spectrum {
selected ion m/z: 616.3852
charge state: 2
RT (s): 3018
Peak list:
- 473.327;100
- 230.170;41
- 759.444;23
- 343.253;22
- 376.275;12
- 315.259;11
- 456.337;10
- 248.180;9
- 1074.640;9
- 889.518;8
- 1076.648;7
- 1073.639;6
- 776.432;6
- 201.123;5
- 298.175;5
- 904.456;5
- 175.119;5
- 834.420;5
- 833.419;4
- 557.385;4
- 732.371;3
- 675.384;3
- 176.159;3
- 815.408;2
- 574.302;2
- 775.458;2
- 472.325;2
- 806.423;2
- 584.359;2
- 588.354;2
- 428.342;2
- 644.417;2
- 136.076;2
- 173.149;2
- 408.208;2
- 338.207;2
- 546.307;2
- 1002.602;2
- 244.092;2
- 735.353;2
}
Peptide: [TMT6plex]-IITSDPK[TMT6plex]
Chance of being right: 0.99
Mods: a TMT 6/10/11-plex tag on the N-terminus and a TMT 6/10/11-plex tag on K7
Monoisotopic mass: 1230.7589 Da
Error: -2.5 ppm
Intensity explained: 73%
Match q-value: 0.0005
From protein: Succinate--CoA ligase [ADP-forming] subunit beta, mitochondrial (ScsbetaA, Q95U38)
Residues: 349-355
Residues whose order the peaks leave open: none
Fragment assignments: 376.28 -> y1, 473.33 -> y2, 588.35 -> y3, 675.38 -> y4, 776.43 -> y5, 889.52 -> y6, 343.25 -> b1, 456.34 -> b2, 557.39 -> b3, 644.42 -> b4, 759.44 -> b5, 315.26 -> a1, 428.34 -> a2, 230.17 -> whole tag

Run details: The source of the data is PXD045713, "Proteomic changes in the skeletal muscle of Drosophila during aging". The sample material stems from Drosophila melanogaster. Recorded for this sample: run type: fraction series; strain: w1118; material: thorax (skeletal muscle), male; mixed conditions: age 1 week and 8 weeks; fraction: 2. For digestion, trypsin was used. These are HCD spectra acquired on Orbitrap Fusion.